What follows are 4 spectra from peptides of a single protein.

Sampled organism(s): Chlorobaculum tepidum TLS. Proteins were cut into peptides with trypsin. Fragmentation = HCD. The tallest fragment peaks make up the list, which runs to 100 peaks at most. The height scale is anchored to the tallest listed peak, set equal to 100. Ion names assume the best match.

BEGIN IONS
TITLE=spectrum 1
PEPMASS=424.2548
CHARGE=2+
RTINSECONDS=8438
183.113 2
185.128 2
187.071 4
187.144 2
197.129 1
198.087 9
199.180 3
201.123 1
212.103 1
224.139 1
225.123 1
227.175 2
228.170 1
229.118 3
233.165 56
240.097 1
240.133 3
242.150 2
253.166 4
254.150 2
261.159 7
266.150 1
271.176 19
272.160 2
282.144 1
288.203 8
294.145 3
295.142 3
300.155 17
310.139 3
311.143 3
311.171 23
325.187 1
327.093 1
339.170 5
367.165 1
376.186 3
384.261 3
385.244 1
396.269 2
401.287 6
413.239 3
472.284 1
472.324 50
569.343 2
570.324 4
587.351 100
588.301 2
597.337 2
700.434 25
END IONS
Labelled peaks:
288.203,y2
401.287,y3
472.324,y4
587.351,y5
700.434,y6
261.159,b2
376.186,b3
271.176,y2-NH3
384.261,y3-NH3
569.343,y5-H2O
570.324,y5-NH3
233.165,a2
185.128,int AI
187.071,int DA
199.180,int II-CO
201.123,int LD-CO
227.175,int II
229.118,int LD
300.155,int LDA
413.239,int LDAI
Peptide call: FLDAIIR (confidence 99%)

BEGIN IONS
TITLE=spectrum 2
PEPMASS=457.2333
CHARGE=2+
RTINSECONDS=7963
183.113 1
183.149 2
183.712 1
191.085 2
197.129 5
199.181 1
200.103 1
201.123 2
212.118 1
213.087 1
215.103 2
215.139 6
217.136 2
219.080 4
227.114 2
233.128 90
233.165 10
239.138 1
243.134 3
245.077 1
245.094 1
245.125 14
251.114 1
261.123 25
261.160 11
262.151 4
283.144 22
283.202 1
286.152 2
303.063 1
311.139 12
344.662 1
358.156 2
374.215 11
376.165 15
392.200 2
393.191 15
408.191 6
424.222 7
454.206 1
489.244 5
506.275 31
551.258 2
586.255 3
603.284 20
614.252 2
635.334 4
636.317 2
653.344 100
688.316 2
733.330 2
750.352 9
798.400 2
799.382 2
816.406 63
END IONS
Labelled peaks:
262.151,y2
393.191,y3
506.275,y4
653.344,y5
816.406,y6
261.123,b2
408.191,b3
245.125,y2-NH3
376.165,y3-NH3
489.244,y4-NH3
635.334,y5-H2O
636.317,y5-NH3
798.400,y6-H2O
799.382,y6-NH3
233.128,a2
191.085,int MS-CO
219.080,int MS
233.165,int FI-CO
261.160,int FI
283.144,int YF-CO
311.139,int YF
392.200,int FIM
424.222,int YFI
Peptide call: PYFIMSR (confidence 99%)

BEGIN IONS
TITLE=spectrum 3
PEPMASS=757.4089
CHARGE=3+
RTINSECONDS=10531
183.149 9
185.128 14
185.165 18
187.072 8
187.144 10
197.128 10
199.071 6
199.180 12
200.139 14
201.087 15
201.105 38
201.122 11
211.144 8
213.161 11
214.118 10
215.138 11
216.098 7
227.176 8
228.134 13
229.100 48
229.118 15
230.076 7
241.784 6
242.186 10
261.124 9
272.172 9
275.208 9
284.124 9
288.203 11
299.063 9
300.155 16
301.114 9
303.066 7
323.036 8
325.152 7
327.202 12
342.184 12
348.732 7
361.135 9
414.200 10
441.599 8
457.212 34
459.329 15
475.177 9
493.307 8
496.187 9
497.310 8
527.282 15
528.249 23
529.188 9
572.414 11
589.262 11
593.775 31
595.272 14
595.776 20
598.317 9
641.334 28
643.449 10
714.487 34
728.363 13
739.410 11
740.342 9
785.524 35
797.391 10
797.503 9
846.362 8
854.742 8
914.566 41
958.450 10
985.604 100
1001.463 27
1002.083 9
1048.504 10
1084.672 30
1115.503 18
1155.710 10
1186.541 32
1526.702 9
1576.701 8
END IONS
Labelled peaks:
275.208,y2
459.329,y4
572.414,y5
643.449,y6
714.487,y7
785.524,y8
914.566,y9
985.604,y10
493.307,y10²⁺
1084.672,y11
1155.710,y12
229.100,b2
342.184,b3
457.212,b4
528.249,b5
641.334,b6
728.363,b7
1001.463,b10
1115.503,b11
1186.541,b12
797.391,b8-H2O
201.105,a2
185.128,int AL
187.072,int DA
201.087,int AE
201.122,int LS
214.118,int AAA
229.118,int ID
230.076,int DN
242.186,int LK
300.155,int IDA
301.114,int ADN
327.202,int AAAL
361.135,int SSAD
Peptide call: PMIDALSSADNAVAEAAALALKK (confidence 99%)

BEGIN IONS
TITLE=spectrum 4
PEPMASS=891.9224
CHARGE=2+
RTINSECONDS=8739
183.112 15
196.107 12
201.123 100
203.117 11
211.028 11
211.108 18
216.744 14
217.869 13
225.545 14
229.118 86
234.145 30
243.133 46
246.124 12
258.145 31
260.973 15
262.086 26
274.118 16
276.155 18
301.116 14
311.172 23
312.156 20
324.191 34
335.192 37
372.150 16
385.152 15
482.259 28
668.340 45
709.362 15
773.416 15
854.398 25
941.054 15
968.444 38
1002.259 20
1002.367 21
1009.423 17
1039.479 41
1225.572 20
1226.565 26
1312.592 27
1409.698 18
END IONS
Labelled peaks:
234.145,y2
335.192,y3
482.259,y4
668.340,y5
854.398,y7
968.444,y8
1039.479,y9
1225.572,y10
1312.592,y11
229.118,b2
211.108,b2-H2O
324.191,b3-H2O
201.123,a2
243.133,int LE
246.124,int SW-CO
274.118,int SW
301.116,int NGE
372.150,int ANGE
1226.565,y10 M+1
Peptide call: EVLESWANGEWFTSK (confidence 99%)

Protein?
Aconitate hydratase B (acn, Q8KEY9).

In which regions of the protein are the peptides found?
FLDAIIR (69-75), PMIDALSSADNAVAEAAALALKK (103-125), EVLESWANGEWFTSK (148-162), PYFIMSR (452-458).

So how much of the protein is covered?
Residue count: 52 covered of 854 total (6%).